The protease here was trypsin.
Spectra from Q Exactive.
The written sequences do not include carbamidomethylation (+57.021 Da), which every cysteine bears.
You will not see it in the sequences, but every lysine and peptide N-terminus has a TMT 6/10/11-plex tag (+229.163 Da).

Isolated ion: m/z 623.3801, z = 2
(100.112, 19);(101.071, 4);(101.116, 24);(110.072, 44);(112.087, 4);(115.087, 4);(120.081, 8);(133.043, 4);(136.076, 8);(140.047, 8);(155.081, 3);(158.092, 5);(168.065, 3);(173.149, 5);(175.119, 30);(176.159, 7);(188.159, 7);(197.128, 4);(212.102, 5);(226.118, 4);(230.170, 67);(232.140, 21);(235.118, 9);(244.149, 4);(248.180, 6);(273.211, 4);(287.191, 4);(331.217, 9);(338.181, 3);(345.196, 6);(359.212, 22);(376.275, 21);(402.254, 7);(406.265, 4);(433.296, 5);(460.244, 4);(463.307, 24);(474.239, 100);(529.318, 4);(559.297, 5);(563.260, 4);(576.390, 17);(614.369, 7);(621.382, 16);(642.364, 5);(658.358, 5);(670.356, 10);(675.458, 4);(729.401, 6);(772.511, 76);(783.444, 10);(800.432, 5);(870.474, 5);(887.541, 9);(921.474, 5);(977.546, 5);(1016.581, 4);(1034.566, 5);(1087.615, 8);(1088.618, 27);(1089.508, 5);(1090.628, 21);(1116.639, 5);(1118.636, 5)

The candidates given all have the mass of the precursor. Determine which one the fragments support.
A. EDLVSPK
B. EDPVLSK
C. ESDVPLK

B, i.e. EDPVLSK. The matched b and y ions number 6 for A, 11 for B and 4 for C.

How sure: 99%
Peak labels: 376.275: y1 +K, 463.307: y2 +S, 576.390: y3 +L, 675.458: y4 +V, 772.511: y5 +P, 887.541: y6 +D, 359.212: b1 +E, 474.239: b2 +D, 670.356: b4 +PV, 783.444: b5 +L, 870.474: b6 +S, 331.217: a1, 642.364: a4, 614.369: prec-H2O(2+), 230.170: tag ion